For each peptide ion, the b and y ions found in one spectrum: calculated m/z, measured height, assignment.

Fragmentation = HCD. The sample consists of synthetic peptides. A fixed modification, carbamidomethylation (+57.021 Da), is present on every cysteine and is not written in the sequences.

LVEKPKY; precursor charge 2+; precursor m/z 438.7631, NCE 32
	182.081; 170 y1
	213.160; 220 b2
	310.176; 150 y2
	342.202; 40 b3
	382.221; 80 y6++
	407.229; 1000 y3
	535.324; 160 y4
	664.366; 650 y5
	763.435; 370 y6

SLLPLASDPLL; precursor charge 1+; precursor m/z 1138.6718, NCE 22
	314.207; 52 b3
	342.239; 144 y3
	411.260; 62 b4
	457.266; 62 y4
	524.344; 82 b5
	544.298; 41 y5
	595.381; 423 b6
	615.335; 124 y6
	682.413; 340 b7
	797.440; 691 b8
	825.472; 1000 y8
	938.556; 227 y9
	1007.577; 567 b10

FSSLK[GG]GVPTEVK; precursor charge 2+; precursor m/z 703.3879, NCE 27
	147.113; 120 y1
	235.108; 60 b2
	246.181; 150 y2
	322.140; 70 b3
	375.224; 30 y3
	435.224; 40 b4
	476.271; 30 y4
	486.280; 170 y8++
	542.822; 200 y9++
	573.324; 1000 y5
	580.801; 10 b10++
	586.338; 300 y10++
	629.854; 130 y11++
	672.393; 90 y6
	677.362; 330 b5
	729.414; 960 y7
	734.383; 40 b6
	833.452; 340 b7
	930.504; 30 b8
	971.552; 430 y8
	1031.552; 20 b9
	1084.636; 70 y9
	1160.595; 60 b10
	1171.668; 110 y10
	1258.700; 30 y11
	1259.663; 60 b11

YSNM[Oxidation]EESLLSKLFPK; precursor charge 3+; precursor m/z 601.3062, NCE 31
	147.113; 220 y1
	244.166; 1000 y2
	251.103; 370 b2
	316.710; 20 y5++
	360.226; 130 y6++
	365.146; 60 b3
	391.234; 290 y3
	416.768; 120 y7++
	473.310; 50 y8++
	504.318; 180 y4
	512.181; 50 b4
	516.826; 130 y9++
	581.348; 190 y10++
	632.413; 120 y5
	641.224; 30 b5
	645.869; 250 y11++
	719.445; 590 y6
	770.266; 50 b6
	776.408; 640 y13++
	819.924; 890 y14++
	832.529; 450 y7
	857.298; 80 b7
	945.613; 110 y8
	970.382; 70 b8
	1032.645; 190 y9
	1161.688; 100 y10
	1290.730; 100 y11

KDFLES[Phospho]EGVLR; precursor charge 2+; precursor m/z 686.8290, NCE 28
	175.119; 651 y1
	244.129; 1000 b2
	288.203; 429 y2
	387.271; 143 y3
	391.198; 508 b3
	444.293; 683 y4
	504.282; 413 b4
	573.336; 651 y5
	633.324; 445 b5
	740.334; 588 y6
	869.376; 317 y7
	982.461; 476 y8
	1085.455; 175 b9
	1129.529; 683 y9
	1244.556; 841 y10

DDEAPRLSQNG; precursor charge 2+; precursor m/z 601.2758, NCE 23
	190.082; 250 y2
	231.061; 390 b2
	318.141; 70 y3
	360.104; 710 b3
	386.209; 40 y7++
	405.173; 80 y4
	421.728; 40 y8++
	431.141; 520 b4
	486.249; 70 y9++
	506.738; 50 b9++
	518.257; 20 y5
	543.762; 10 y10++
	563.760; 170 b10++
	674.358; 30 y6
	684.295; 50 b6
	771.411; 1000 y7
	797.379; 120 b7
	842.448; 260 y8
	884.411; 100 b8
	971.490; 70 y9
	1012.469; 280 b9

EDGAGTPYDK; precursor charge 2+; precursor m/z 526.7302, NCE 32
	147.113; 100 y1
	245.077; 180 b2
	262.140; 200 y2
	302.098; 250 b3
	373.135; 60 b4
	425.203; 80 y3
	522.256; 970 y4
	623.304; 120 y5
	680.325; 560 y6
	751.362; 340 y7
	808.384; 1000 y8
	923.411; 30 y9

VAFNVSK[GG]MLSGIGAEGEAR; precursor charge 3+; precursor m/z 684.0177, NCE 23
	171.113; 170 b2
	246.156; 40 y2
	318.181; 70 b3
	401.706; 50 y8++
	430.217; 60 y9++
	432.220; 330 y4
	473.733; 100 y10++
	530.275; 60 y11++
	531.293; 200 b5
	552.797; 50 b9++
	561.263; 160 y5
	595.795; 30 y12++
	596.313; 70 b10++
	618.325; 60 b6
	624.824; 120 b11++
	632.300; 210 y6
	681.366; 100 b12++
	689.321; 1000 y7
	709.877; 40 b13++
	716.864; 60 y13++
	745.395; 50 b14++
	760.380; 500 y14++
	802.405; 90 y8
	809.917; 180 y15++
	838.427; 30 b16++
	859.427; 230 y9
	866.936; 230 y16++
	938.467; 30 b18++
	940.470; 380 y17++
	946.459; 260 y10
	975.989; 90 y18++
	991.503; 60 b8
	1059.543; 60 y11
	1104.587; 70 b9
	1190.583; 40 y12
	1191.619; 50 b10
	1248.641; 90 b11

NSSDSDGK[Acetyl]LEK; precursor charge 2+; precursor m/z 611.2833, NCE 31
	147.113; 180 y1
	202.082; 590 b2
	276.155; 160 y2
	289.114; 40 b3
	389.239; 260 y3
	404.141; 40 b4
	409.716; 20 y7++
	467.230; 10 y8++
	510.746; 20 y9++
	554.262; 20 y10++
	559.345; 60 y4
	616.366; 500 y5
	731.393; 310 y6
	818.425; 640 y7
	933.452; 720 y8
	1020.484; 1000 y9
	1107.516; 130 y10

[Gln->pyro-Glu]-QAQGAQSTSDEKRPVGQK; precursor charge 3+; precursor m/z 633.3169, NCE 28
	147.113; 30 y1
	183.076; 90 b2
	311.135; 570 b3
	332.193; 20 y3
	368.156; 800 b4
	406.759; 50 y7++
	439.194; 330 b5
	471.280; 60 y8++
	528.314; 30 y5
	528.793; 30 y9++
	572.309; 140 y10++
	622.833; 250 y11++
	654.284; 30 b7
	666.349; 1000 y12++
	684.415; 10 y6
	685.818; 10 b13++
	730.379; 870 y13++
	765.897; 300 y14++
	794.408; 890 y15++
	812.510; 10 y7
	858.437; 10 y16++
	876.419; 10 b17++

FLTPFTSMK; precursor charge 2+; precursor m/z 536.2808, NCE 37
	147.113; 200 y1
	261.160; 780 b2
	278.153; 160 y2
	355.681; 430 y6++
	362.207; 90 b3
	365.185; 350 y3
	406.205; 30 y7++
	466.233; 560 y4
	613.301; 390 y5
	710.354; 1000 y6
	811.402; 550 y7
	924.486; 60 y8

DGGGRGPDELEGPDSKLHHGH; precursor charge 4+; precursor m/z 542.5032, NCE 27
	156.077; 80 y1
	173.056; 60 b2
	213.098; 30 y2
	230.077; 20 b3
	343.174; 40 y9+++
	350.157; 40 y3
	356.654; 20 b8++
	362.181; 50 y10+++
	405.195; 20 y11+++
	408.217; 70 y7++
	421.175; 100 b9++
	442.890; 30 y12+++
	465.731; 10 y8++
	477.717; 60 b10++
	487.216; 20 y4
	514.257; 180 y9++
	542.768; 1000 y10++
	597.274; 10 b7
	600.300; 20 y5
	607.289; 380 y11++
	646.645; 50 y18+++
	663.831; 100 y12++
	665.652; 210 y19+++
	684.660; 70 y20+++
	712.301; 30 b8
	728.352; 20 y13++
	785.866; 10 y14++
	815.427; 10 y7
	841.344; 180 b9
	954.428; 40 b10
	1083.470; 10 b11

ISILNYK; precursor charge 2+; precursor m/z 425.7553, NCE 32
	147.113; 120 y1
	201.123; 460 b2
	310.176; 470 y2
	314.207; 120 b3
	369.213; 20 y6++
	424.219; 590 y3
	537.303; 610 y4
	650.387; 420 y5
	737.419; 1000 y6